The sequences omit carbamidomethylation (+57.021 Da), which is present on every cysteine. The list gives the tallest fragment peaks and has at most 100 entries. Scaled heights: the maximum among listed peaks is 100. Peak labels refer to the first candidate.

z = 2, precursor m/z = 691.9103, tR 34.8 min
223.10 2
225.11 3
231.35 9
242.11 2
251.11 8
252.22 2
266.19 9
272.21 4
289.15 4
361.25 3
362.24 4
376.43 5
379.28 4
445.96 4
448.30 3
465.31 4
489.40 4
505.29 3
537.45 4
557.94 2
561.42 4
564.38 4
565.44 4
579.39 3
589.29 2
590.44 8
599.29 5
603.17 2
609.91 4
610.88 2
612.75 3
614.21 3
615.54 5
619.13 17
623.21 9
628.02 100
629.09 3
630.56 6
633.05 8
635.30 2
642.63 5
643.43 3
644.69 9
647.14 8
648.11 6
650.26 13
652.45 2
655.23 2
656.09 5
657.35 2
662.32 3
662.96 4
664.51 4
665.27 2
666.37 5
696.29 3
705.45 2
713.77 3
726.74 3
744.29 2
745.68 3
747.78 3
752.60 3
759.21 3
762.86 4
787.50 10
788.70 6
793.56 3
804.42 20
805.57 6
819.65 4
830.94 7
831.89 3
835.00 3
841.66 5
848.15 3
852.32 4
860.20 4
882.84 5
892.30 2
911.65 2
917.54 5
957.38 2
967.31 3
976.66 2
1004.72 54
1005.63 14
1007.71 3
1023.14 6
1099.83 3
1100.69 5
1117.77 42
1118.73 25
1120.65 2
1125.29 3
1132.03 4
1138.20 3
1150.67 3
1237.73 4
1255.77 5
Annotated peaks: {"b2": 266.19, "y2-17": 272.21, "y2": 289.15, "b3-18": 361.25, "b3-17": 362.24, "b3": 379.28, "b4-18": 448.30, "y4": 489.40, "b5-18": 561.42, "b5": 579.39, "y5": 590.44, "y11-18^2+": 619.13, "y11^2+": 628.02, "y7-17": 787.50, "y7-17 isotope": 788.70, "b7": 793.56, "y7": 804.42, "y7 isotope": 805.57, "y8": 917.54, "y9": 1004.72, "y9 isotope": 1005.63, "b9": 1007.71, "y10-17": 1100.69, "y10": 1117.77, "y10 isotope": 1118.73, "y11-17": 1237.73}
Peptide candidates:
1) KHLSLLTTLSNR: 0.99
Mods: none | Chemical formula: C60H107N19O18 | Monoisotopic mass: 1381.8041 Da | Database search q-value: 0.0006 | Organism: Homo sapiens | Observed mass: 1381.806 Da

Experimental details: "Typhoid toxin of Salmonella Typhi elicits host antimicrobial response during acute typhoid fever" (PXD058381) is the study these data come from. Origin (species): Homo sapiens. Experimental condition: material: blood plasma, immunodepleted of 14 abundant proteins. Digestion was done with trypsin. The instrument in this experiment was LTQ Orbitrap Elite; ions were fragmented by CID. Fragments were measured at unit resolution, so match them within 0.5 m/z.